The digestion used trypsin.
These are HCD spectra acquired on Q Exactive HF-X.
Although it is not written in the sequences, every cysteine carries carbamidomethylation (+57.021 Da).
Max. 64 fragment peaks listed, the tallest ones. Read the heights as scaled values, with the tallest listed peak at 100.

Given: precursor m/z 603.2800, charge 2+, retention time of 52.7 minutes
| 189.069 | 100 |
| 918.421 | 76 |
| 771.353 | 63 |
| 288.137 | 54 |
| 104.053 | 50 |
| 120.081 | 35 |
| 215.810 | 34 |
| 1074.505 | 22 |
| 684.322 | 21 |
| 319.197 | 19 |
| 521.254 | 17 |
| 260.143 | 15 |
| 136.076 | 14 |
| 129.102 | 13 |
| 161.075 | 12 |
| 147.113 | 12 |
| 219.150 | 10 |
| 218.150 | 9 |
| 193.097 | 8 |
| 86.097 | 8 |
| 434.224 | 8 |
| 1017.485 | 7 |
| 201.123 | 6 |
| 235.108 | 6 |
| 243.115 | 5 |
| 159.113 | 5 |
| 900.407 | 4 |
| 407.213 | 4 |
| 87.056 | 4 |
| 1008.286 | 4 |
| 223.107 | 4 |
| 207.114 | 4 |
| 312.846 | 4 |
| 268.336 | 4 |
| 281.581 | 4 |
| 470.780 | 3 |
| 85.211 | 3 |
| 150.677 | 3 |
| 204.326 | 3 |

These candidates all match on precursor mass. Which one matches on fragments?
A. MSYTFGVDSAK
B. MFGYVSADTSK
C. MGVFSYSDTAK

C, that is, MGVFSYSDTAK.

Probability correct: 99%
Fragment ions: 104.053 (M immonium), 120.081 (F immonium), 129.102 (y1-H2O), 136.076 (Y immonium), 147.113 (y1), 161.075 (a2), 189.069 (b2), 201.123 (y2-NH3), 207.114 (internal FS-CO), 218.150 (y2), 235.108 (internal FS), 260.143 (a3), 288.137 (b3), 319.197 (y3), 434.224 (y4), 521.254 (y5), 684.322 (y6), 771.353 (y7), 900.407 (y8-H2O), 918.421 (y8), 1017.485 (y9), 1074.505 (y10)